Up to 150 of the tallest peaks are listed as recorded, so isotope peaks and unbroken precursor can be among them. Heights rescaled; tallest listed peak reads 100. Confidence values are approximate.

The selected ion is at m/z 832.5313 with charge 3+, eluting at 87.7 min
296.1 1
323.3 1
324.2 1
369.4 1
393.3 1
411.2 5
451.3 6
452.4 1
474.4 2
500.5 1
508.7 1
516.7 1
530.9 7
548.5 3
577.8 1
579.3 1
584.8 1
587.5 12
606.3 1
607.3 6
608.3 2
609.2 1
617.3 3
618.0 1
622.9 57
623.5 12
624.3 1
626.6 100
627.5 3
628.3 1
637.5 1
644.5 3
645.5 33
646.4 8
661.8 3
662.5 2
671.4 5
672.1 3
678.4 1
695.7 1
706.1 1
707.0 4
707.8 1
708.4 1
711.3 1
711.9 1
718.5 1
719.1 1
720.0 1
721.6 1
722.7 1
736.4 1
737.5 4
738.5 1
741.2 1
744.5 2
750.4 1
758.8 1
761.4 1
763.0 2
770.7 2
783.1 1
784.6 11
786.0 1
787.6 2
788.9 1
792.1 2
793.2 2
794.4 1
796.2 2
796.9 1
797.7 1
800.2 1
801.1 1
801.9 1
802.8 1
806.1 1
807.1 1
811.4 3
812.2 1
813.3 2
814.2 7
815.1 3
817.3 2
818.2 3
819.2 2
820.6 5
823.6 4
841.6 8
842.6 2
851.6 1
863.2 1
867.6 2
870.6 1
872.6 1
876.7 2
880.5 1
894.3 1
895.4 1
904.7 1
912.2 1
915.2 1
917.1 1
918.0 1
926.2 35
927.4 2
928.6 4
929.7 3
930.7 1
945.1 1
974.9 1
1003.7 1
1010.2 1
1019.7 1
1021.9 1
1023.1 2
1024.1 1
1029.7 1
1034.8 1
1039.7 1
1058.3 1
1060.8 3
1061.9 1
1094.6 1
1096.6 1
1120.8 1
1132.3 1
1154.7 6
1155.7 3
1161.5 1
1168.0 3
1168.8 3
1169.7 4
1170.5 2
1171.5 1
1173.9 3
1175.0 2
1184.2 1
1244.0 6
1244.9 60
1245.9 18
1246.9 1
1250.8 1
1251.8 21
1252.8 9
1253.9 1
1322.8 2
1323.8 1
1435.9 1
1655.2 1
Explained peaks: 451.3 -> y_1 | 548.5 -> y_2 | 645.5 -> y_3 | 841.6 -> y_5 | 928.6 -> y_6 | 1154.7 -> y_8 | 1251.8 -> y_9 | 626.6 -> y_9++ | 1322.8 -> y_10 | 661.8 -> y_10++ | 737.5 -> b_1 | 474.4 -> b_3++ | 1060.8 -> b_4 | 530.9 -> b_4++ | 1173.9 -> b_5 | 587.5 -> b_5++ | 1244.9 -> b_6 | 622.9 -> b_6++ | 671.4 -> b_7++ | 784.6 -> b_9++ | 926.2 -> b_12++ | 823.6 -> y_5-H2O | 452.4 -> y_1 M+1 | 646.4 -> y_3 M+1 | 738.5 -> b_1 M+1 | 842.6 -> y_5 M+1 | 1061.9 -> b_4 M+1 | 1155.7 -> y_8 M+1 | 1175.0 -> b_5 M+1 | 1245.9 -> b_6 M+1 | 1252.8 -> y_9 M+1 | 1323.8 -> y_10 M+1
ID: (tmtpro)-K(tmtpro)PLILAPPESPVPPK(tmtpro), probability 99%
PTMs: a TMTpro tag on the N-terminus, a TMTpro tag on K1 and a TMTpro tag on K15; Molecular formula: C100[13C]21H202N20[15N]6O28; Calculated mass: 2494.5709 Da; Intensity explained: 70%; Bond coverage: 11 of 14; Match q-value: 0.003; Source protein: Ribosomal L1 domain-containing protein CG13096 (CG13096, Q9VLK2); Residues: 119-133; Measured neutral mass: 2494.572 Da; Order not fixed by the main ion series: P2-L3, P8-E9, P11-V12

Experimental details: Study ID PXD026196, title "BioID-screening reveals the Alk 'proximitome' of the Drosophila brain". The sample analysed here came from Drosophila melanogaster. enzyme=trypsin. Instrument used: Orbitrap Fusion Lumos. Fragmentation used: CID. Fragment m/z values are accurate only to about 0.5.